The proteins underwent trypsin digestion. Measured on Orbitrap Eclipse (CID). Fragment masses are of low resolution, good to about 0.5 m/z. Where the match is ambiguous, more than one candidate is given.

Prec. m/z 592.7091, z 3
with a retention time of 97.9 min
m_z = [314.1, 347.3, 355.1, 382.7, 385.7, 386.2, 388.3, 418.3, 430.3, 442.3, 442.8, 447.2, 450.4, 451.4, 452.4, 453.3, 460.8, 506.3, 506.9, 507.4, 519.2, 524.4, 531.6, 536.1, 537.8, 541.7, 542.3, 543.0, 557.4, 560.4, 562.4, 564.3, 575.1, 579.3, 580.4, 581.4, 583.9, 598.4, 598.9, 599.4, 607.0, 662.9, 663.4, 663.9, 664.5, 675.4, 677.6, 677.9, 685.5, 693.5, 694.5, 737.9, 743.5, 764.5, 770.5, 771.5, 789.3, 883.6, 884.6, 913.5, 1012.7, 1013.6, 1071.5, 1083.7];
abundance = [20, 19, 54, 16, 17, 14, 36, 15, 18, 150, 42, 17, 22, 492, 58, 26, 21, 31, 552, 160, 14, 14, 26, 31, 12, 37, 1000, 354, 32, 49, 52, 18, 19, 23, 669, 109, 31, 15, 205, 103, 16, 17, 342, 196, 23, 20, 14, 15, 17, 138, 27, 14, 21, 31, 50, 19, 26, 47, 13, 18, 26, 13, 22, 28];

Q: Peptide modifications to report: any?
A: Yes. Modification entry: a TMTpro tag on the N-terminus and a TMTpro tag on K11.

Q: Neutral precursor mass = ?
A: The expression (m/z − 1.00728) × 3 evaluates to 1775.105 Da.

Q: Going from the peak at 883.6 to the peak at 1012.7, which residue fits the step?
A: The distance between the peaks is 129.1, which fits the residue mass of glutamate (E), 129.0.

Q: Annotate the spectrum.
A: 451.4 = y1 +K[+304.2071] | 580.4 = y2 +E | 693.5 = y3 +I | 764.5 = y4 +A | 770.5 = b5 | 883.6 = b6 +I | 442.3 = b6(2+) | 1012.7 = b7 +E | 506.9 = b7(2+) | 1083.7 = b8 +A | 598.9 = b9(2+) +I | 663.4 = b10(2+) +E | 562.4 = y2-18 | 675.4 = y3-18 | 542.3 = b8(2+) or b3-18 | 452.4 = y1 isotope | 581.4 = y2 isotope | 694.5 = y3 isotope | 771.5 = b5 isotope | 884.6 = b6 isotope | 1013.6 = b7 isotope

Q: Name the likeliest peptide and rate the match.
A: [+304.2071]-IAAPLIEAIEK[+304.2071] (confidence 99%)

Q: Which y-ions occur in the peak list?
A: y1, y2, y3 and y4.

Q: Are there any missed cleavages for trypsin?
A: The peptide contains none.

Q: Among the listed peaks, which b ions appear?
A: b5, b6, b7, b8, b9 and b10.